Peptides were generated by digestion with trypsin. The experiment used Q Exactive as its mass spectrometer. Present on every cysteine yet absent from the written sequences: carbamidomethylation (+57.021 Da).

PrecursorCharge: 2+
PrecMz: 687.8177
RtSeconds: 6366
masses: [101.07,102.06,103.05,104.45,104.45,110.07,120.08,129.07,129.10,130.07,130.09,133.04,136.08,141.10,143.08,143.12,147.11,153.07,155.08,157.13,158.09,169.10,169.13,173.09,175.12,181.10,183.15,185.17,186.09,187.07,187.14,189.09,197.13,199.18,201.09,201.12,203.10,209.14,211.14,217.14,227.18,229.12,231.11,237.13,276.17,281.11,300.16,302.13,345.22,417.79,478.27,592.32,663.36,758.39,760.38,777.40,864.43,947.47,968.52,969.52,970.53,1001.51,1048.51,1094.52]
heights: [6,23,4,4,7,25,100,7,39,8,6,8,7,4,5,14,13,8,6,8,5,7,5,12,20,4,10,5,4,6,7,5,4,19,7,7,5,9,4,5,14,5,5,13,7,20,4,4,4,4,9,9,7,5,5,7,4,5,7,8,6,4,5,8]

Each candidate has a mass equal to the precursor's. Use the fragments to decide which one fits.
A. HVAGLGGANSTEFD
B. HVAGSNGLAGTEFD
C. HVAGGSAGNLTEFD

A fits best.

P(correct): 99%
Peak assignments: 102.06 = E immonium | 110.07 = H immonium | 120.08 = F immonium | 186.09 = int. GGA | 209.14 = a2 | 237.13 = b2 | 281.11 = y2 | 478.27 = b5 | 592.32 = b7 | 663.36 = b8 | 760.38 = b9-NH3 | 777.40 = b9 | 864.43 = b10 | 947.47 = b11-H2O | 1094.52 = b12